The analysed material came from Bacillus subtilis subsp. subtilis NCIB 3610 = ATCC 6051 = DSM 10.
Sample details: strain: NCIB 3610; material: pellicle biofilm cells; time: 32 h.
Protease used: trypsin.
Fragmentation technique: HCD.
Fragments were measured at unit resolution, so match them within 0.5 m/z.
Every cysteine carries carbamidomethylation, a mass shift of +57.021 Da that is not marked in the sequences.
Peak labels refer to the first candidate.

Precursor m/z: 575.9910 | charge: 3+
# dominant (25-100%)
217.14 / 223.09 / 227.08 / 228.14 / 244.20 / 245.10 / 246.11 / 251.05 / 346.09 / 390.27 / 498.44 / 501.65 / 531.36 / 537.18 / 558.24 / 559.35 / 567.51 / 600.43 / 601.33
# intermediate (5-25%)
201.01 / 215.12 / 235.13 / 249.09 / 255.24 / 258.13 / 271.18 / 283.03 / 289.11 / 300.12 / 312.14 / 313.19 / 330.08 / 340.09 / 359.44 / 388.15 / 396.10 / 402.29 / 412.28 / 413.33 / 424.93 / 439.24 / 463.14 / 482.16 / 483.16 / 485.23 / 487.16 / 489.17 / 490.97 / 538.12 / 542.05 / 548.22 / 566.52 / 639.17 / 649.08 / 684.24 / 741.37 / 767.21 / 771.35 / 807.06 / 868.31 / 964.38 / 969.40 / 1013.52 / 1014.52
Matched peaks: {"501.65": "y4", "868.31": "y7", "969.40": "y8", "485.23": "y8 2+", "542.05": "y9 2+", "741.37": "y13 2+", "227.08": "b2-H2O", "217.14": "a2"}
Rank 1: MINITAITTEHQLLK
ID confidence: 98%
Runners-up: none found
Theoretical neutral mass: 1724.9495 Da | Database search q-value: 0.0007 | Protein: Putative metal ion transporter YfjQ (yfjQ, O31543) | Protein positions: 1-15 | Protein's organism: Bacillus subtilis